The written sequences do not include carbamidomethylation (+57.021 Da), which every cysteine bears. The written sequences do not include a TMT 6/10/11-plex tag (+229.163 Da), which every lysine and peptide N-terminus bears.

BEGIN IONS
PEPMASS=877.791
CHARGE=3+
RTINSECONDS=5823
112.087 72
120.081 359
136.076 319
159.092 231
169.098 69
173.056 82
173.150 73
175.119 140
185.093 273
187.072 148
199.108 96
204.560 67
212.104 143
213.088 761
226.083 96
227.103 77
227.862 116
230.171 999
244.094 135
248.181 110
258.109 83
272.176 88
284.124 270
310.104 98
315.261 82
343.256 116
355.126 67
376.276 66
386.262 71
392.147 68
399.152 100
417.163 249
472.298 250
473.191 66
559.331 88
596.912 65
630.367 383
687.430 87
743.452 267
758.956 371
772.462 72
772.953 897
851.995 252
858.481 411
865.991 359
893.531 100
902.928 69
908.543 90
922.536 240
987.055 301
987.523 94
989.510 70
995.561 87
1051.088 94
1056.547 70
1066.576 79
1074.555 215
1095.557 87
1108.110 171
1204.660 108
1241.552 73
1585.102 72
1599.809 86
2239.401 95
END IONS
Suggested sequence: LESAIDESIKWLEQNPDAD - very strong, 99%
Modified residues: only the fixed ones; Share of listed intensity explained: 64%; Bond coverage: 14 of 18; From protein: Endoplasmic reticulum chaperone BiP (Hsc70-3, P29844); Residues: 594-612; Species: Drosophila melanogaster; Observed mass: 2630.351 Da; Termini: one end was not made by the enzyme; Stretches of unproven order: I9-K10, P16-D19
Fragment annotation:
cleaved tag	230.171
b10^2	772.953
internal PD	213.088
b6	858.481
b4	630.367
b11^2	865.991
b13^2	987.055
internal PD-28	185.093
internal PDA	284.124
b5	743.452
b2	472.298
y4	417.163
b12^2	922.536
immonium W	159.092
b8	1074.555
b15^2	1108.110
y2-18	187.072
internal NP	212.104
b1	343.256
y4-18	399.152
b7	987.523
b14^2	1051.088
b3	559.331
internal ESIK	687.430
internal EQ	258.109
a1	315.261
b8-18	1056.547

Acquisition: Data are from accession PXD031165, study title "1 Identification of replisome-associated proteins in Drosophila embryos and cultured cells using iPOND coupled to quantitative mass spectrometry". Species of origin: Drosophila melanogaster. Sample details: extract: iPOND streptavidin pull-down of EdU-labelled nascent chromatin; multiplexed conditions: EdU pulse and thymidine chase replicates. Protease used: trypsin. MS/MS fragmentation: HCD.